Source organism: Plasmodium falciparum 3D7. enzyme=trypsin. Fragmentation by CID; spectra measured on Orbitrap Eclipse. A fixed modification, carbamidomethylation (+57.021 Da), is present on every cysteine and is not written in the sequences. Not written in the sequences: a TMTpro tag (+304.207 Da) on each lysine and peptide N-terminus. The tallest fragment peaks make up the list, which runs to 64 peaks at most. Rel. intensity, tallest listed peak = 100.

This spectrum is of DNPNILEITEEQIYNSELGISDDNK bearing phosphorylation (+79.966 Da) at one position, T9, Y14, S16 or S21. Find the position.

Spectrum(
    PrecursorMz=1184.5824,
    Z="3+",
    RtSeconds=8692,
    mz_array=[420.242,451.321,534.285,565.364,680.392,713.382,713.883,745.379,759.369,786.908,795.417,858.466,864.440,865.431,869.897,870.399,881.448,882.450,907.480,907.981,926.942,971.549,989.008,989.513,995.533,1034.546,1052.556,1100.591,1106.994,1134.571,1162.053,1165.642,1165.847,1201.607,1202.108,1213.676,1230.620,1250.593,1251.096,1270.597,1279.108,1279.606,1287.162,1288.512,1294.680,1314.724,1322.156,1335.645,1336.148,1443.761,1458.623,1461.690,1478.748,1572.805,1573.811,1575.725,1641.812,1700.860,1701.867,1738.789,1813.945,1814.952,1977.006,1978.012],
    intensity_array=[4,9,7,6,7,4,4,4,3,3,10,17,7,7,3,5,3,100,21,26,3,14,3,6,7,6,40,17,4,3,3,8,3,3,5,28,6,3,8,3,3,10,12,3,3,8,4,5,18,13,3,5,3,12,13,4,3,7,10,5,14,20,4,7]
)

The peptide is DNPNILEITEEQIYNS[Phospho]ELGISDDNK, with the modification on S16. The modification must be on S16, not on Y14, to fit y10 at 1461.690, y11 at 1575.725 and b14 at 1977.006. Looking at y5 at 882.450, y7 at 1052.556 and y8 at 1165.642, the match is with S16, not with S21. Fits S16, not T9: b10 at 1443.761, b11 at 1572.805 and b13 at 1813.945.

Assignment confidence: 98%
Assigned peaks: b1 at 420.242; y1 at 451.321; b2 at 534.285; y2 at 565.364; y3 at 680.392; b4 at 745.379; y4 at 795.417; b5 at 858.466; y5-H2O at 864.440; y5-NH3 at 865.431; y12²⁺ at 869.897; y12²⁺+i at 870.399; y5 at 882.450; b6 at 971.549; y6 at 995.533; y7-H2O at 1034.546; y7 at 1052.556; b7 at 1100.591; y8 at 1165.642; b8 at 1213.676; y9 at 1294.680; b9 at 1314.724; b10 at 1443.761; y10 at 1461.690; b11 at 1572.805; b11+i at 1573.811; y11 at 1575.725; b12 at 1700.860; b12+i at 1701.867; y12 at 1738.789; b13 at 1813.945; b13+i at 1814.952; b14 at 1977.006; b14+i at 1978.012